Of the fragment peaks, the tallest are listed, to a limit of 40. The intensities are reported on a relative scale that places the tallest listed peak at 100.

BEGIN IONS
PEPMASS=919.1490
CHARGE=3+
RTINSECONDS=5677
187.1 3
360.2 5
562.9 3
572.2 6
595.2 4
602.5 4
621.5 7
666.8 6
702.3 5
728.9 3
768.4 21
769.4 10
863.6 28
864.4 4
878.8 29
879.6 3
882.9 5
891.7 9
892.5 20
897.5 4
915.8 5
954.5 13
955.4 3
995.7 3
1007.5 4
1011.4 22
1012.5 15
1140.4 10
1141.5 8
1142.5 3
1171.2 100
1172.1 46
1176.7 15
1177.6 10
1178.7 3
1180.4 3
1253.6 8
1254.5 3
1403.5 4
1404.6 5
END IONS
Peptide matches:
1. TIGIDLGTTNSC[Carbamidomethyl]VAVLEGGEPVVIANR | 90%
Chemical formula: C117H199N33O41S
Precursor mass error: +1.1 ppm
Matched intensity: 36%
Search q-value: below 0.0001
From protein: Chaperone protein DnaK (dnaK, D6GR87)
Residues: 4-30
Measured neutral mass: 2754.425 Da
Order not shown by the fragments: T1-V13, P21-V22, V23-I24, A25-R27
Annotation: y10 (1011.4), y7 (768.4), b18-H2O 2+ (892.5), y10 isotope (1012.5), y9 (954.5), y7 isotope (769.4), y11 (1140.4), y11 isotope (1141.5), y12 (1253.6), y5 (572.2), b13 2+ (666.8), b14 2+ (702.3), y3 (360.2), b6-H2O (595.2), b14 (1403.5), y8 (897.5), y9 isotope (955.4), y12 isotope (1254.5), a2 (187.1)

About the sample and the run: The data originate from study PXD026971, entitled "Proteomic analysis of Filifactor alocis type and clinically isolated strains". The sample comes from Filifactor alocis. Recorded for this sample: material: cells; medium: fastidious anaerobe agar; time: 3 days; extract: tryptic digest (PreOmics iST). The digesting enzyme was trypsin. Instrument = Orbitrap Fusion; fragmentation = HCD. Fragment tolerance: 0.5 m/z.